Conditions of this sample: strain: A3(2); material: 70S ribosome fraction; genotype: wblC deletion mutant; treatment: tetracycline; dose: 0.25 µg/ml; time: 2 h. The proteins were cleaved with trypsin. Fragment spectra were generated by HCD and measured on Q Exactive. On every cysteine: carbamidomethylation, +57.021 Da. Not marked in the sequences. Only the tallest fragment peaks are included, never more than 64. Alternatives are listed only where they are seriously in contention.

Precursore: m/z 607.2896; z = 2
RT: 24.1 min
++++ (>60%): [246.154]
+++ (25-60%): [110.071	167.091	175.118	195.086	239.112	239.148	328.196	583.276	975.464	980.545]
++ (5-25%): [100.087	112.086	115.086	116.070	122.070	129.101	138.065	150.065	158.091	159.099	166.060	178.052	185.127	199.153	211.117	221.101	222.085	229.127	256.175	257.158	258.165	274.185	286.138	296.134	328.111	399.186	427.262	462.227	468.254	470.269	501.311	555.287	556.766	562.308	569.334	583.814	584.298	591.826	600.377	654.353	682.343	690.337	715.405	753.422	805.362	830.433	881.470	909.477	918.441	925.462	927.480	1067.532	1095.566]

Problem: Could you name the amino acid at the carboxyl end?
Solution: R, that is, arginine.

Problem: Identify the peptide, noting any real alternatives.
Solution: {"THGLDLDTDAR": "very strong, 99%"}

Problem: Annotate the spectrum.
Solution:
* 175.118 = y1
* 246.154 = y2
* 462.227 = y4
* 690.337 = y6
* 805.362 = y7
* 918.441 = y8
* 975.464 = y9
* 556.766 = y10^2
* 239.112 = b2
* 296.134 = b3
* 158.091 = y1-NH3
* 229.127 = y2-NH3
* 221.101 = b2-H2O
* 211.117 = a2
* 286.138 = int(GLD)
* 110.071 = immonium H
* 112.086 = immonium R-NH3

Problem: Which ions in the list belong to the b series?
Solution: b2 and b3.

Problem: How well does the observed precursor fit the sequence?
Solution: Taking 607.2940 as the calculated m/z, the error equals -7.3 ppm.